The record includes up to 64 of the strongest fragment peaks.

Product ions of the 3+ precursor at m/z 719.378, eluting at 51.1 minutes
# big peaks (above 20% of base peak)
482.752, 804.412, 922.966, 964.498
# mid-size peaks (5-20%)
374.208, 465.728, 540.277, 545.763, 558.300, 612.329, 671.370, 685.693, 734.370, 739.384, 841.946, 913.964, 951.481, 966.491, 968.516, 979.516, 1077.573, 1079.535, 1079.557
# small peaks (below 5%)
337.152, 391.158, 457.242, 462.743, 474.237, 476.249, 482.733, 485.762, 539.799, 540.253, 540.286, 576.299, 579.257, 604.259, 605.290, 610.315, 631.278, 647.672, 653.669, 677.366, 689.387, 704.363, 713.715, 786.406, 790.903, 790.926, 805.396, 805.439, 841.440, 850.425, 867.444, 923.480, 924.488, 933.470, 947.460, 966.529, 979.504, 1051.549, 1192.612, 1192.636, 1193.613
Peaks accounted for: 374.208 (internal PIY) | 391.158 (internal DFQ) | 457.242 (b_4-H2O) | 474.237 (y_8-NH3++) | 482.752 (y_8++) | 540.286 (y_4) | 558.300 (b_5-H2O) | 576.299 (b_5) | 671.370 (b_6-H2O) | 685.693 (y_17+++) | 689.387 (b_6) | 713.715 (prec-NH3+++) | 734.370 (y_12++) | 739.384 (y_6) | 786.406 (b_7-H2O) | 790.903 (y_13++) | 804.412 (b_7) | 841.440 (y_14++) | 850.425 (y_7-NH3) | 867.444 (y_7) | 913.964 (y_15-H2O++) | 922.966 (y_15++) | 923.480 (a_8) | 924.488 (a_8 M+1) | 933.470 (b_8-H2O) | 947.460 (y_8-NH3) | 951.481 (b_8) | 964.498 (y_8) | 979.516 (y_16++) | 1051.549 (a_9) | 1077.573 (y_9) | 1079.535 (b_9) | 1192.636 (b_10)
Top hit: TPIYTLDFQIPQQAEHVR (almost certain, 98%)
Mods: none
Chemical formula: C98H150N26O29
Calculated monoisotopic mass: 2155.1062 Da
Matched intensity: 74%
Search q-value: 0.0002
Species: Candidatus Lokiarchaeum
Order taken from the database: Q13-A14, E15-R18

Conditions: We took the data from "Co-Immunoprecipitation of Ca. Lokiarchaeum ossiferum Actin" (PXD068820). The origin of the sample is Candidatus Lokiarchaeum ossiferum. The proteins were cleaved with trypsin. Mass spectrometer: timsTOF HT.